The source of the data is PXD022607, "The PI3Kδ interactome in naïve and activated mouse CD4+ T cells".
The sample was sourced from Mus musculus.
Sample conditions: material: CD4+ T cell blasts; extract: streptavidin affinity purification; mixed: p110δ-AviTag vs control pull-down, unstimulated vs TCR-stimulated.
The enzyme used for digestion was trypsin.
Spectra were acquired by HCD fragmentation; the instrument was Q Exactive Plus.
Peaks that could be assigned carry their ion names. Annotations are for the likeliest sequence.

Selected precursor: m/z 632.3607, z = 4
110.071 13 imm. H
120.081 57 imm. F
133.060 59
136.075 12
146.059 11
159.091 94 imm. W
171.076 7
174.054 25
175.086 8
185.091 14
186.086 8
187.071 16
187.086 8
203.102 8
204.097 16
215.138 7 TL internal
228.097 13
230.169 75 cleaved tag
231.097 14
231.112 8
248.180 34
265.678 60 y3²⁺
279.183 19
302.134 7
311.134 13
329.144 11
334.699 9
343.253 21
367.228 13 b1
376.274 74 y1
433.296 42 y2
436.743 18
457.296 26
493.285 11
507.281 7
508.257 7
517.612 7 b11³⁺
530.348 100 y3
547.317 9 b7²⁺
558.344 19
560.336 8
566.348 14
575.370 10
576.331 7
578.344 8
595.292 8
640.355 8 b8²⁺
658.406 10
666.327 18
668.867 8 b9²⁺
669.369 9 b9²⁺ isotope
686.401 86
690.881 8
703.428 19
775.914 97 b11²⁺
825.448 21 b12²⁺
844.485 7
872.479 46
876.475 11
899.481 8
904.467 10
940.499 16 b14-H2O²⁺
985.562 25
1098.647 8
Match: [TMT6plex]-HIQTLRDWGVDVFTVPGK[TMT6plex]
Assignment confidence: very high
Modified residues: a TMT 6/10/11-plex tag on the N-terminus and a TMT 6/10/11-plex tag on K18
Chemical formula: C111[13C]8H186N28[15N]2O30
Precursor mass error: -0.9 ppm
Matched intensity: 49%
Backbone bonds with an ion: 9 of 17
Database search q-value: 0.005
Protein match: Bifunctional ligase/repressor BirA (birA, P06709)
Protein positions: 39-56